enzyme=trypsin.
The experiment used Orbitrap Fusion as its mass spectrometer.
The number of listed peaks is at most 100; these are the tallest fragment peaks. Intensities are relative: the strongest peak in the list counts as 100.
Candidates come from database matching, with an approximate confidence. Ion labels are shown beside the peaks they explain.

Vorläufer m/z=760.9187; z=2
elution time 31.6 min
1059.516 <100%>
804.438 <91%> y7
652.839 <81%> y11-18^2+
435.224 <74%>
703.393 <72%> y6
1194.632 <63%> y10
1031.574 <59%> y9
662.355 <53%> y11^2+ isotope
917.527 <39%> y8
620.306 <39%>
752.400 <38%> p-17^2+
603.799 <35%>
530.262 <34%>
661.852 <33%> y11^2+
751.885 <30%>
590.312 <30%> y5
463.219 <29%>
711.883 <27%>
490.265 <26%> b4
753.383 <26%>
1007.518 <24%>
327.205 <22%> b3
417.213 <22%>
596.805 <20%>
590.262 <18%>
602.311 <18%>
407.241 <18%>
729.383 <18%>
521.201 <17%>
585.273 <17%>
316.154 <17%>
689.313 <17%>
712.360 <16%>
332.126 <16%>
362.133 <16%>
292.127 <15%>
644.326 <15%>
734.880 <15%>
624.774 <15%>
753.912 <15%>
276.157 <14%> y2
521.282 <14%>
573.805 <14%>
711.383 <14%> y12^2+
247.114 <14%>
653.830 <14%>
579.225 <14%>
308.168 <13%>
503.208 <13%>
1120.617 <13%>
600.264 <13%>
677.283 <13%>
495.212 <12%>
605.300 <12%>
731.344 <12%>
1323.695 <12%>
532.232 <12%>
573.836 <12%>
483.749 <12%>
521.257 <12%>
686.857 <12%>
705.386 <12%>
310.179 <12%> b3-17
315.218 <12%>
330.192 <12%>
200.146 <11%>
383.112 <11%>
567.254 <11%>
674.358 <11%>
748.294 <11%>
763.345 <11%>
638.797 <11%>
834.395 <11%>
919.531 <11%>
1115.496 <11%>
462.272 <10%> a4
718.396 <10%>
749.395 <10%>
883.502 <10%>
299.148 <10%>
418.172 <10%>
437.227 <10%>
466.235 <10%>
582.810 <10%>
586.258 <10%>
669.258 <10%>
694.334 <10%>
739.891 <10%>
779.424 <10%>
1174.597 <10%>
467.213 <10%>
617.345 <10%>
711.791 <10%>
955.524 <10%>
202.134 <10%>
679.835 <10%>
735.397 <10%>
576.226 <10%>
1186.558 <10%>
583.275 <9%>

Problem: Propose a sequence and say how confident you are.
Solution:
* VVQYNLTLTNVEK [0.99]